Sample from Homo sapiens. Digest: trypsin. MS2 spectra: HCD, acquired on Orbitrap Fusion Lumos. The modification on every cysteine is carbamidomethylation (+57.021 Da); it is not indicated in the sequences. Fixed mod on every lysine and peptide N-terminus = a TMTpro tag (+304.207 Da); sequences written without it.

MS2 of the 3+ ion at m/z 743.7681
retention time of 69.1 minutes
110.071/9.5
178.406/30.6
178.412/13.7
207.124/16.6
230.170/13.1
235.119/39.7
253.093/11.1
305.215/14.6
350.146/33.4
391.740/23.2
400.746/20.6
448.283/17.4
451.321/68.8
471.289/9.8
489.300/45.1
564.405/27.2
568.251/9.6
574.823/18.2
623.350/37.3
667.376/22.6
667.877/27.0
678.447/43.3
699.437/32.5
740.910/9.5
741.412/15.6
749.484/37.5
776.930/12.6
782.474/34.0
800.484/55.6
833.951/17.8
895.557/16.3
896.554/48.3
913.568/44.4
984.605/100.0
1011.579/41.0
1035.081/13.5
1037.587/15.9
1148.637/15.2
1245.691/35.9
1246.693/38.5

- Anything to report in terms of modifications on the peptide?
  No, none to report.

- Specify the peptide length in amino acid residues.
  A total of 15 residues.

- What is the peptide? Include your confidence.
  PSPLTLAPHDFANIK, probability 0.99

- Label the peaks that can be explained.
  imm H = 110.071, internal PH-28 = 207.124, internal PH = 235.119, internal HD = 253.093, cleaved tag = 305.215, internal PHD = 350.146, y1 = 451.321, b2-18 = 471.289, b2 = 489.300, y2 = 564.405, internal PHDFA = 568.251, y7(2+) = 574.823, y8(2+) = 623.350, b10(2+) = 667.376, b10(2+) 13C = 667.877, y3 = 678.447, b4 = 699.437, b11(2+) = 740.910, b11(2+) 13C = 741.412, y4 = 749.484, b5-18 = 782.474, b5 = 800.484, b6-18 = 895.557, y5 = 896.554, b6 = 913.568, b7 = 984.605, y6 = 1011.579, y7 = 1148.637, y8 = 1245.691, y8 13C = 1246.693